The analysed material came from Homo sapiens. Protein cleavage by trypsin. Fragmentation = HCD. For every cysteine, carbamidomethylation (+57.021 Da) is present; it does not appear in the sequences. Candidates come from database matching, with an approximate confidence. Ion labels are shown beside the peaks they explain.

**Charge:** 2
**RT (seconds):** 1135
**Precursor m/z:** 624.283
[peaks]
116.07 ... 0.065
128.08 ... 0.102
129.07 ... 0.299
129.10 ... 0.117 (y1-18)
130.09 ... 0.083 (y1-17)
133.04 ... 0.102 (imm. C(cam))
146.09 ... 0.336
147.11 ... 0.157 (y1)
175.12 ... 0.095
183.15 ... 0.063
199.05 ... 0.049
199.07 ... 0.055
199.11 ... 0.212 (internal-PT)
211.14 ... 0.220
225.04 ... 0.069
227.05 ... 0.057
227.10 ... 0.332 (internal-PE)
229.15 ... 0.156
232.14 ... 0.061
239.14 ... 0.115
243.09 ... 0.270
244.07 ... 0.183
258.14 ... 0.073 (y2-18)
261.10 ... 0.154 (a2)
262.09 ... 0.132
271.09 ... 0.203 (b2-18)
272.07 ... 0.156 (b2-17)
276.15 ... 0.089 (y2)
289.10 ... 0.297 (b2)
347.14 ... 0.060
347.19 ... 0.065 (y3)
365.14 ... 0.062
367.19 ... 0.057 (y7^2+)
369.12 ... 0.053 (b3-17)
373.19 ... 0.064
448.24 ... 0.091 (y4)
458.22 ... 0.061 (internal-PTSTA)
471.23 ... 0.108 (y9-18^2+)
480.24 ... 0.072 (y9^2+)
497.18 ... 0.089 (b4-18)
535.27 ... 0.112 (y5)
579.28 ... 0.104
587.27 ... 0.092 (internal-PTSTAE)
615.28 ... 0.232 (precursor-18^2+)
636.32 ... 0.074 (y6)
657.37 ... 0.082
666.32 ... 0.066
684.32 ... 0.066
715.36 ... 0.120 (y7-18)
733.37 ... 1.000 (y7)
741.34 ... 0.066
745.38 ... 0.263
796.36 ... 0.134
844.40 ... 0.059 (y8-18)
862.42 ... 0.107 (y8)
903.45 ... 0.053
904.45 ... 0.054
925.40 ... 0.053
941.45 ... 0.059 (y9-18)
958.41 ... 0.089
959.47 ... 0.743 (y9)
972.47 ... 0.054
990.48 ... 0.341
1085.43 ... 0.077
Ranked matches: {"QCPEPTSTAEK": 0.99}
Modified residues: only the fixed ones
Calculated monoisotopic mass: 1246.5500 Da
Intensity explained: 56%
Cleavages seen: 9 of 10
From protein: Probable helicase senataxin (SETX, Q7Z333)
Protein positions: 1276-1286
Species: Homo sapiens
Precursor neutral mass: 1246.551 Da